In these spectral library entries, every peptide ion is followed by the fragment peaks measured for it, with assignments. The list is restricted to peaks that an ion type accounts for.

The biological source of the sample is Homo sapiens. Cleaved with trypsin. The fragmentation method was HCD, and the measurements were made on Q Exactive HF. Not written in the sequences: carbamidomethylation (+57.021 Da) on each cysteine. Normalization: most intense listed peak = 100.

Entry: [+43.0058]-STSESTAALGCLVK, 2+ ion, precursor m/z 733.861
129.102 14 y(1)-H2O
130.086 19 y(1)-NH3
131.045 9 b(1)
143.081 7 internal AA
147.113 43 y(1)
161.092 10 internal TS-CO
171.076 27 internal TS-H2O
189.087 23 internal TS
199.071 29 internal SE-H2O
214.082 57 b(2)-H2O
217.082 24 internal SE
218.058 10 internal GC
232.093 11 b(2)
246.182 24 y(2)
274.122 7 internal CL
286.103 8 internal SES-H2O
301.114 62 b(3)-H2O
304.113 8 internal SES
319.125 15 b(3)
331.141 34 internal LGC
359.265 18 y(3)
405.159 6 internal TSES
430.155 46 b(4)-H2O
430.212 6 internal GCLV
444.229 8 internal LGCL
448.167 26 b(4)
517.187 8 b(5)-H2O
519.296 27 y(4)
535.201 8 b(5)
576.317 96 y(5)
618.233 12 b(6)-H2O
689.271 34 b(7)-H2O
689.400 58 y(6)
760.437 92 y(7)
778.315 9 b(8)
831.475 72 y(8)
932.520 55 y(9)
1019.554 100 y(10)
1130.587 7 y(11)-H2O
1148.596 25 y(11)
1235.625 15 y(12)
Confidence in the match: high, 90%

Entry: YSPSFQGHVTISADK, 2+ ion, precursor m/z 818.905
120.081 25 immonium F
129.103 40 y(1)-H2O
130.087 34 y(1)-NH3
136.076 49 immonium Y
147.113 49 y(1)
157.098 22 internal SP-CO
167.081 21 internal SP-H2O
185.093 45 internal SP
195.089 10 internal GH
223.108 47 a(2)
237.136 9 internal HV
244.131 7 y(2)-H2O
251.103 17 b(2)
262.140 53 y(2)
276.135 7 internal FQ
314.151 22 internal PSF-H2O
332.161 14 internal PSF
333.178 23 y(3)
395.205 8 internal GHVT
420.209 72 y(4)
460.219 15 internal PSFQ
519.270 7 y(10)-H2O(2+)
519.769 8 y(10)-NH3(2+)
533.296 19 y(5)
601.813 15 y(11)(2+)
634.342 55 y(6)
645.328 16 y(12)(2+)
654.305 24 internal PSFQGH
684.850 12 y(13)-H2O(2+)
685.342 13 y(13)-NH3(2+)
693.856 100 y(13)(2+)
728.370 7 y(14)-H2O(2+)
733.412 35 y(7)
737.376 12 y(14)(2+)
737.874 16 y(14)(2+) 13C
870.466 35 y(8)
927.492 69 y(9)
1003.465 9 b(9)
1037.542 11 y(10)-H2O
1038.527 22 y(10)-NH3
1055.549 26 y(10)
1202.625 21 y(11)
1289.643 22 y(12)
1386.702 23 y(13)
Confidence in the match: very high, 99%

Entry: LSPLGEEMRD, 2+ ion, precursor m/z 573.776
157.098 3 internal SP-CO
173.128 13 a(2)
183.149 54 internal PL-CO
185.092 3 internal SP
187.072 2 internal GE
201.124 8 b(2)
211.144 17 internal PL
268.166 4 internal PLG
272.135 3 y(2)-H2O
280.165 4 b(3)-H2O
290.144 2 y(2)
298.176 3 b(3)
397.207 2 internal PLGE
403.178 2 y(3)-H2O
421.186 11 y(3)
473.718 35 y(8)(2+)
517.236 2 y(9)(2+)
533.198 2 y(4)-NH3
550.226 9 y(4)
679.270 6 y(5)
736.292 100 y(6)
849.376 45 y(7)
928.427 2 y(8)-H2O
946.431 29 y(8)
1033.462 4 y(9)
Confidence in the match: very high, 99%

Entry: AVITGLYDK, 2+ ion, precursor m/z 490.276
129.102 25 y(1)-H2O
130.086 10 y(1)-NH3
136.076 61 immonium Y
143.118 100 a(2)
147.113 23 y(1)
171.113 53 b(2)
244.129 5 y(2)-H2O
254.149 7 internal ITG-H2O
262.139 24 y(2)
272.160 22 internal ITG
284.196 5 b(3)
357.249 8 a(4)
385.244 7 b(4)
425.203 29 y(3)
435.222 5 internal TGLY
538.281 7 y(4)
595.308 37 y(5)
696.354 81 y(6)
809.439 66 y(7)
Confidence in the match: very high, 99%

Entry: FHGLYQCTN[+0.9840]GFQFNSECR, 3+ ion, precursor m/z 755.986
120.081 100 immonium F
133.043 26 immonium C(cam)
136.076 96 immonium Y
171.113 6 internal GL
175.119 39 y(1)
262.088 6 internal CT
276.134 16 internal FQ
285.134 37 b(2)
292.130 16 internal YQ
318.124 10 y(2)-NH3
335.148 27 y(2)
342.155 24 b(3)
427.247 12 a(4)
455.238 19 b(4)
461.695 9 y(7)-H2O(2+)
464.192 11 y(3)
471.236 7 internal HGLY
551.222 34 y(4)
618.307 30 b(5)
648.243 12 y(5)-NH3
665.267 64 y(5)
746.359 33 b(6)
795.308 9 y(6)-NH3
812.336 97 y(6)
923.369 24 y(7)-NH3
940.394 43 y(7)
1007.432 10 b(8)
1087.461 14 y(8)
1144.485 14 y(9)
1179.488 15 b(10)
1259.506 25 y(10)
Confidence in the match: very high, 99%